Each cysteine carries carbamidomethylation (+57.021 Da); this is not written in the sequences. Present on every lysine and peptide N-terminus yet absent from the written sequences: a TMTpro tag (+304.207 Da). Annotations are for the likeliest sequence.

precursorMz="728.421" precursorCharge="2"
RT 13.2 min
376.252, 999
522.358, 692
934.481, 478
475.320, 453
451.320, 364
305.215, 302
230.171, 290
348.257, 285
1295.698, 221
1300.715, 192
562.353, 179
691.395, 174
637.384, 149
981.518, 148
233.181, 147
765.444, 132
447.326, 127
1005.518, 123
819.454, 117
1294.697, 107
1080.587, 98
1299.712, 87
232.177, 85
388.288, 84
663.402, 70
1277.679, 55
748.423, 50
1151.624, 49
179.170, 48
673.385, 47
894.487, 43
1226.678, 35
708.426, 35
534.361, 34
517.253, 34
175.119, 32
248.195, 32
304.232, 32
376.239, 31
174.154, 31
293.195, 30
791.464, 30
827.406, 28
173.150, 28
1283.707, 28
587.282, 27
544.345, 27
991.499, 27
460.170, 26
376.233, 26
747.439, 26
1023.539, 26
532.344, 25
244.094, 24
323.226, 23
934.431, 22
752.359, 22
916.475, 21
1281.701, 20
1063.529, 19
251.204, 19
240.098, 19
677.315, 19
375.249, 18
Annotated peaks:
451.320  y1 +K
522.358  y2 +A
637.384  y3 +D
765.444  y4 +Q
894.487  y5 +E
981.518  y6 +S
1080.587  y7 +V
376.252  b1 +A
475.320  b2 +V
562.353  b3 +S
691.395  b4 +E
819.454  b5 +Q
934.481  b6 +D
1005.518  b7 +A
747.439  y4-H2O
748.423  y4-NH3
544.345  b3-H2O
673.385  b4-H2O
916.475  b6-H2O
348.257  a1
447.326  a2
534.361  a3
663.402  a4
791.464  a5
244.094  int(QD)
460.170  int(SEQD)
305.215  whole tag
Peptide matches:
#1 AVSEQDAK (near certain, 99%)
Formula: C50[13C]14H108N12[15N]4O21
Share of listed intensity explained: 72%
Cleavages seen: 7 of 7
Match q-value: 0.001
Precursor neutral mass: 1454.827 Da
Order not shown by the fragments: none

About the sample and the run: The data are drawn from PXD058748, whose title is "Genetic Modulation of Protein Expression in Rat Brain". The specimen is from Rattus norvegicus. Experimental condition: material: whole brain. Digestion of the proteins employed trypsin. MS2 spectra: HCD, acquired on Orbitrap Fusion.